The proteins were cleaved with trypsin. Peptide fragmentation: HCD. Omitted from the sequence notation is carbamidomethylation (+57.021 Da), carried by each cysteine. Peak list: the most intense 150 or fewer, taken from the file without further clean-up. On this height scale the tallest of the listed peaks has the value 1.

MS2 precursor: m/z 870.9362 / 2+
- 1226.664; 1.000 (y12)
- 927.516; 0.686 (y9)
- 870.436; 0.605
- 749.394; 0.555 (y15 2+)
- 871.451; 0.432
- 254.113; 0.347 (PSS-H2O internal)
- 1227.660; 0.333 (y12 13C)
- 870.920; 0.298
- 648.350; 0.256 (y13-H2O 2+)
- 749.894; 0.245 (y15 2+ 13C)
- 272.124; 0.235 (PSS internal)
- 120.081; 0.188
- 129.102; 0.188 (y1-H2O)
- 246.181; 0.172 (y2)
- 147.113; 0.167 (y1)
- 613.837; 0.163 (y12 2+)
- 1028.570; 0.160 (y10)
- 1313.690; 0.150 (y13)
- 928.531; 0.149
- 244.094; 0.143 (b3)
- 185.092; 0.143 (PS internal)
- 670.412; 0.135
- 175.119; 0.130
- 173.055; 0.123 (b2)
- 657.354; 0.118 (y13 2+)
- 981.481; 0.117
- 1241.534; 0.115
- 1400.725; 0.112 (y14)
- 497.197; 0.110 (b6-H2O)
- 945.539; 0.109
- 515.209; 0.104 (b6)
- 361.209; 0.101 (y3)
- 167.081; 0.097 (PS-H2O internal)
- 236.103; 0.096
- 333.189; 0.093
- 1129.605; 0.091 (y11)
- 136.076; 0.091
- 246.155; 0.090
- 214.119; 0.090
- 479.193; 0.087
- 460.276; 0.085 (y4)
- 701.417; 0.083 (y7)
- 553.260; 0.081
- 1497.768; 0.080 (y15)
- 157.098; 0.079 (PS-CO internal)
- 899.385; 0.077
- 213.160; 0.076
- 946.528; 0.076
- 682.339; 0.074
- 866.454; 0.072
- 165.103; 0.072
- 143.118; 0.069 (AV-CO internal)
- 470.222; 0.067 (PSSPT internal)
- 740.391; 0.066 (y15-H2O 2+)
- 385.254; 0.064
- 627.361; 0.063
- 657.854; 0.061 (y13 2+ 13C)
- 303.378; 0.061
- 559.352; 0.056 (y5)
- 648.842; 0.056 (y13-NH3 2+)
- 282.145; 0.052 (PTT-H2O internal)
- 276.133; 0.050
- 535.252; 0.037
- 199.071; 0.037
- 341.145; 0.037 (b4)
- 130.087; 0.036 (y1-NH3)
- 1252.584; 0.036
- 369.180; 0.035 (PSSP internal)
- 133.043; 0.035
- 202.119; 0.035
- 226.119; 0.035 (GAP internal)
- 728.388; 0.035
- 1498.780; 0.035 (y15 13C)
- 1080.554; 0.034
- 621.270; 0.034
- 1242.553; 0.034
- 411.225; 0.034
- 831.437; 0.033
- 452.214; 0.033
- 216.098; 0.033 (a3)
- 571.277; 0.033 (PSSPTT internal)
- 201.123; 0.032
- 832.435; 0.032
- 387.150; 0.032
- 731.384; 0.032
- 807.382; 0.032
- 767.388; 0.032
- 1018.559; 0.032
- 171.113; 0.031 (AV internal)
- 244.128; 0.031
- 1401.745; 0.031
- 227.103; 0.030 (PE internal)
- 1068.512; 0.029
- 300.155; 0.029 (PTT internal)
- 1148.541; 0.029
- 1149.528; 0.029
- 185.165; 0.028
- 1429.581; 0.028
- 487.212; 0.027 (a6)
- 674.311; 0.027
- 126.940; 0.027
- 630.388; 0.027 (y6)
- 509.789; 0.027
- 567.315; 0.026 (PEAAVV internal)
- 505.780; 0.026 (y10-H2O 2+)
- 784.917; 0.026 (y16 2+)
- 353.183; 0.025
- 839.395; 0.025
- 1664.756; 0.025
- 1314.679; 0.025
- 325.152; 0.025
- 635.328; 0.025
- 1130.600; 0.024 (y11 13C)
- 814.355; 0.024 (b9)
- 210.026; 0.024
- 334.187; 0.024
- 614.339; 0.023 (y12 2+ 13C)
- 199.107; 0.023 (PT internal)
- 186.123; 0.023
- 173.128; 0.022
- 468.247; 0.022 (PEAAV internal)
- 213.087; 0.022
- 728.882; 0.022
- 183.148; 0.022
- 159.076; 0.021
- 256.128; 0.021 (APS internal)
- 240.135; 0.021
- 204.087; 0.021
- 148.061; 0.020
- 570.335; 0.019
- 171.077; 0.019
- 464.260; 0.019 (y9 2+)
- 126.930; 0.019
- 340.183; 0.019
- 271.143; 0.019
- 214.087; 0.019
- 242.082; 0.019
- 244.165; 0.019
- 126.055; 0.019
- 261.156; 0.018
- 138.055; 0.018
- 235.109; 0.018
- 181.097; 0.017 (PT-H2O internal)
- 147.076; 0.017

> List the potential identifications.
- DGAPSSPTTPEAAVVDVK, probability 0.99

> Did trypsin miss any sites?
No missed sites.

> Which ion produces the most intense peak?
m/z 1226.664, ion y12, the last 12 residues (PTTPEAAVVDVK), charge 1+.

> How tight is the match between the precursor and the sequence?
Computed m/z 870.9362, giving +0.1 ppm error.

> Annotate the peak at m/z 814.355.
m/z 814.355 = b9; the first 9 residues (DGAPSSPTT), charge 1+.